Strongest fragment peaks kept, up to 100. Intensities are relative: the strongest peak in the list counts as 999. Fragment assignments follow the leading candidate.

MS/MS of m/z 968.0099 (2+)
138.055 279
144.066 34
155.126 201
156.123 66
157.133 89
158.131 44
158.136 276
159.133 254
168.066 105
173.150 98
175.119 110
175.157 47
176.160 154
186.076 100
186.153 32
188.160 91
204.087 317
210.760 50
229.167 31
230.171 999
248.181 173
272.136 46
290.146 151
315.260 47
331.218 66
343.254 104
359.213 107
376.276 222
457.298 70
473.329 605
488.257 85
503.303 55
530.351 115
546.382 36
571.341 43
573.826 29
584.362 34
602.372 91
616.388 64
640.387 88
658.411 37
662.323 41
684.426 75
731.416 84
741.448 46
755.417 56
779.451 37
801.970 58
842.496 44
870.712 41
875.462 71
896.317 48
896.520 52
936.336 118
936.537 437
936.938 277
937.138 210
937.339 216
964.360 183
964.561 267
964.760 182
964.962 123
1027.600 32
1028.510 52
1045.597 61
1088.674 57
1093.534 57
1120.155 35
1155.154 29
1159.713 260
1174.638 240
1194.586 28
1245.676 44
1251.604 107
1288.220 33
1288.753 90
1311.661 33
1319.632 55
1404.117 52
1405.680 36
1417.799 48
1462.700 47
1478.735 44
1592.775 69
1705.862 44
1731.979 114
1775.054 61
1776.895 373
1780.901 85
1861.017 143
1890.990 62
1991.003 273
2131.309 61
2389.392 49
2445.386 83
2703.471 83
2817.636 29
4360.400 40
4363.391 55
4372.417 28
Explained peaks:
cleaved tag: 230.171
y2: 473.329
y1: 376.276
y3: 530.351
y10: 1251.604
b1: 343.254
b5: 684.426
y6: 875.462
b2: 457.298
y14: 1592.775
y8: 1093.534
b13: 1462.700
a1: 315.260
b6: 741.448
b7: 842.496
y13: 1478.735
b4: 571.341
y4: 658.411
b12: 1405.680
y9: 1194.586
Best match: (+229.16)-LNGGLGTSMGC(+57.02)QGPK(+229.16)
Assignment confidence: high, 99%
Modified residues: a TMT 6/10/11-plex tag on the N-terminus, carbamidomethylation on C11 and a TMT 6/10/11-plex tag on K15 | Chemical formula: C75[13C]8H141N21[15N]2O25S2 | Monoisotopic mass: 1934.0119 Da | Precursor error: -3.5 ppm | Matched intensity: 25% | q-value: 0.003 | Measured neutral mass: 1934.005 Da | Residues the ladder does not order: S8-M9, G10-C11

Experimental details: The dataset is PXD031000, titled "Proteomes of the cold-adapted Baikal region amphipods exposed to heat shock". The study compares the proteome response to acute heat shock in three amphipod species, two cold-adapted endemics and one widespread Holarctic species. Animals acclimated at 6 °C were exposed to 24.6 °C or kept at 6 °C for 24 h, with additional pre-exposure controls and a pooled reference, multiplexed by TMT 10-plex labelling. Digestion was done with trypsin. The spectra were recorded on Q Exactive. These are deconvoluted peaks, so an ion of higher charge, the precursor included, can appear at its 1+ m/z.